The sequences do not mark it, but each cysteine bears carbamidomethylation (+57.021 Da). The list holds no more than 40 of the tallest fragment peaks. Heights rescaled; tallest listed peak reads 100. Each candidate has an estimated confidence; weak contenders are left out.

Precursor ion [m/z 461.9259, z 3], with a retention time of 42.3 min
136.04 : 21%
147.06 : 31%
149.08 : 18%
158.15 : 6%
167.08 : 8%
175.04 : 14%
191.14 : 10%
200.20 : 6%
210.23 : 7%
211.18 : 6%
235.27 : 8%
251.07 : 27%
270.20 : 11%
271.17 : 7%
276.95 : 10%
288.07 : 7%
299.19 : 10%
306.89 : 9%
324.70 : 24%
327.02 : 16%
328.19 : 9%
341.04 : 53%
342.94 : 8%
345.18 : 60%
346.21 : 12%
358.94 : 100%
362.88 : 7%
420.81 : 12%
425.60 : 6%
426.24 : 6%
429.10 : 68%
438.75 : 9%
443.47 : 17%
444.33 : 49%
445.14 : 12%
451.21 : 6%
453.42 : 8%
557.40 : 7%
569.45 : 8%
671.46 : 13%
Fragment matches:
m/z 345.18: y3
m/z 444.33: y4
m/z 557.40: y5
m/z 671.46: y6
m/z 451.21: b4
m/z 426.24: y4-H2O
m/z 147.06: a2
m/z 175.04: y1 or b2
m/z 270.20: y2-H2O or b3-H2O
m/z 136.04: immonium Y
m/z 445.14: y4 M+1
Proposed sequence: SSLYYVNLVGIR (prob. 0.99)
Modifications: none
Explained intensity: 32%
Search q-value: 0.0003
Order not fixed by the main ion series: S1-Y4, Y5-V6, G10-R12

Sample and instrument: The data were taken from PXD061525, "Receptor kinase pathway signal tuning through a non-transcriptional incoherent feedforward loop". Organism: Arabidopsis thaliana. Anti-GFP immunoprecipitation of MAKR5-GFP, SDS-PAGE, in-gel trypsin digestion (5 lane slices for shotgun, or MAKR5 band for phospho analysis); nano-LC C18 on an Orbitrap Fusion, DDA top speed, HCD, ion-trap MS2. The proteins were cleaved with trypsin. Note that the instrument was Orbitrap Fusion. Fragments were measured at unit resolution, so match them within 0.5 m/z.